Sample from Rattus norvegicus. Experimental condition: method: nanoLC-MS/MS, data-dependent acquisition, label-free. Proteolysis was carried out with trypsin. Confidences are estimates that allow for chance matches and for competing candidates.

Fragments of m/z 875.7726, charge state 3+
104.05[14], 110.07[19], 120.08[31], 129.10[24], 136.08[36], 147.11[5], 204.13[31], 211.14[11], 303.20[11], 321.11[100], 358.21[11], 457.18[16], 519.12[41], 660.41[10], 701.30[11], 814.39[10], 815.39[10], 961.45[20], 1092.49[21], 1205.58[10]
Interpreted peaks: Imm-M (104.05), Imm-H (110.07), Imm-F (120.08), y1-H2O (129.10), y1 (147.11), y2 (204.13), internal-PL (211.14), y3 (303.20), internal-PFI (358.21), b3 (457.18), y6 (660.41), b5 (701.30), b6 (814.39), b6 isotope (815.39), b7 (961.45), b8 (1092.49), b9 (1205.58)
ID: [Carbamidomethyl]-FDHPFIFMIVESETQSPLFVGK
Certainty: speculative, 20%
Also possible: FDH[Carbamidomethyl]PFIFMIVESETQSPLFVGK [speculative, 15%]
The fragments leave the site open.
Measured neutral mass: 2624.296 Da